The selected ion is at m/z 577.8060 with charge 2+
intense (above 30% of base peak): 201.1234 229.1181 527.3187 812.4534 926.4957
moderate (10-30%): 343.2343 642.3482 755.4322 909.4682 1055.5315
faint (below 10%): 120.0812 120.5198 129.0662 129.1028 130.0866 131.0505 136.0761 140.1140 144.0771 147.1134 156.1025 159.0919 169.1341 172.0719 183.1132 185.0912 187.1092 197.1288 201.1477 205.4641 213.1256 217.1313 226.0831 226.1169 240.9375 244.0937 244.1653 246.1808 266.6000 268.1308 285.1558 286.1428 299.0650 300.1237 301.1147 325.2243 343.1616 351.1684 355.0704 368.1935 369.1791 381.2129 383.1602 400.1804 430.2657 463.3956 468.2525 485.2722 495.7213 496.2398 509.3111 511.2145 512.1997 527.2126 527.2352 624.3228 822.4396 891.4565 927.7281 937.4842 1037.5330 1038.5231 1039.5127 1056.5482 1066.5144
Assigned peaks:
m/z 147.1134: y1+
m/z 246.1808: y2+
m/z 343.2343: y3+
m/z 430.2657: y4+
m/z 527.3187: y5+
m/z 642.3482: y6+
m/z 755.4322: y7+
m/z 812.4534: y8+
m/z 926.4957: y9+
m/z 1055.5315: y10+
m/z 229.1181: b2+
m/z 343.1616: b3+
m/z 400.1804: b4+
m/z 129.1028: y1-H2O+
m/z 130.0866: y1-NH3+
m/z 325.2243: y3-H2O+
m/z 509.3111: y5-H2O+
m/z 909.4682: y9-NH3+
m/z 1037.5330: y10-H2O+
m/z 1038.5231: y10-NH3+
m/z 383.1602: b4-NH3+
m/z 496.2398: b5-NH3+
m/z 201.1234: a2+
m/z 144.0771: internal NG-CO
m/z 169.1341: internal PV-CO
m/z 172.0719: internal NG
m/z 185.0912: internal PS
m/z 197.1288: internal PV
m/z 226.0831: internal EN-H2O
m/z 244.0937: internal EN
m/z 285.1558: internal NGL
m/z 301.1147: internal ENG
m/z 381.2129: internal PSPV
Sequence: VENGLDPSPVK (confidence 0.99)
Elemental formula: C50H83N13O18
Mass error: -0.4 ppm
Bond coverage: 10 of 10
Protein match: DNA, SC111 (AO090701000579, Q2U842)
Position in protein: 208-218
Species: Aspergillus oryzae
Measured neutral mass: 1153.597 Da

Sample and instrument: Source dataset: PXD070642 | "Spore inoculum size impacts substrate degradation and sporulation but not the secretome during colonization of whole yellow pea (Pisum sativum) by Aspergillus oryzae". The study covers Lathyrus oleraceus and Aspergillus oryzae RIB40. Experimental condition: material: aqueous extract of colonized pea; time: 7 days; medium: whole yellow pea (solid-state fermentation). Digestion protease: trypsin. Acquired on Orbitrap Exploris 480.